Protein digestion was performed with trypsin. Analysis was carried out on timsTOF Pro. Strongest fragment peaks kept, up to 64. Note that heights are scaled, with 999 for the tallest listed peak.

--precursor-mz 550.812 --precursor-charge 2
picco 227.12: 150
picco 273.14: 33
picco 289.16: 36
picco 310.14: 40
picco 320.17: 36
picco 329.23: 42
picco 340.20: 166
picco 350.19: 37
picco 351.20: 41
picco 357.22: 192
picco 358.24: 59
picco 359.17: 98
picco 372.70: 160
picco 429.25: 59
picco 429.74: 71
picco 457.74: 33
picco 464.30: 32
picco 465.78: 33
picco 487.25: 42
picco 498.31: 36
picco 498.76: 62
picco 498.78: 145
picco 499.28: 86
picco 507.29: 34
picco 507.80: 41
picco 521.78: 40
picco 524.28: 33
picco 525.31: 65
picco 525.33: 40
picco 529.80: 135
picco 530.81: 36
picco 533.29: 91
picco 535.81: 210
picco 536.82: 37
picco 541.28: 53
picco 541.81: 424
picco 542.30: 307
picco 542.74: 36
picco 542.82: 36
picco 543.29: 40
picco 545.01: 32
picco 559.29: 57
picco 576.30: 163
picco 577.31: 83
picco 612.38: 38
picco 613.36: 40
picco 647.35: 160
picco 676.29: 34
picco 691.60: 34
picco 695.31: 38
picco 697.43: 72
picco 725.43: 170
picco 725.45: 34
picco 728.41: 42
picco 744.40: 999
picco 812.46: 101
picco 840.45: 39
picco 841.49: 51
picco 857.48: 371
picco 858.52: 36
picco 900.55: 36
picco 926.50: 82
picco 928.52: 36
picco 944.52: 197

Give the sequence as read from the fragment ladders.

Precursor (2+) at m/z 550.812: neutral mass 1099.609 Da.

In the y series, reading runs from the C-terminus and begins at water plus a proton (19.018):
y ion 289.16: +270.14 = perhaps N + R (order unknown)
y ion 576.30: +287.14 = perhaps M + R, or T + W (order unknown)
y ion 647.35: +71.05 = A
y ion 744.40: +97.05 = P
y ion 857.48: +113.08 = L/I
Step from the final y ion to the whole peptide (MH+): 243.14 = perhaps D + K, or R + S (order unknown)

Here is the b series, read from the N-terminus and starting from a proton (1.007):
b ion 357.22: +356.21 = a gap that this step does not resolve
b ion 525.31: +168.09 = perhaps A + P (order unknown)
b ion 725.43: +200.12 = perhaps L/I + S, or T + V (order unknown)
b ion 812.46: +87.03 = S
b ion 926.50: +114.04 = a gap consistent with N, or G + G
The last b ion falls 156.11 short of MH+ minus water, which corresponds to R

Putting the steps together: <243.14>LPA<200.12>S<114.04>R. This is not a full sequence. Each L may be isoleucine.

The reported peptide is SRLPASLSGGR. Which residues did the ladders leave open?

SR accounts for the 243.14 gap (calc. 243.133).
SL accounts for the 200.12 gap (calc. 200.116).
GG accounts for the 114.04 gap (calc. 114.043).
Its calculated mass is 1099.610 Da, and the precursor gives 1099.609.

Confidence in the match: 99%
Peak assignments:
ion	m/z
b2-NH3	227.12
y3	289.16
a3	329.23
b3-NH3	340.20
b3	357.22
y4-NH3	359.17
y8²⁺	372.70
y9²⁺	429.25
y10-NH3²⁺	498.78
y10²⁺	507.29
y10²⁺ isotope	507.80
b5	525.31
prec-H2O²⁺	541.81
prec-NH3²⁺	542.30
y6-NH3	559.29
y6	576.30
y7	647.35
a7	697.43
b7	725.43
y8	744.40
b8	812.46
y9-NH3	840.45
y9	857.48
b10	926.50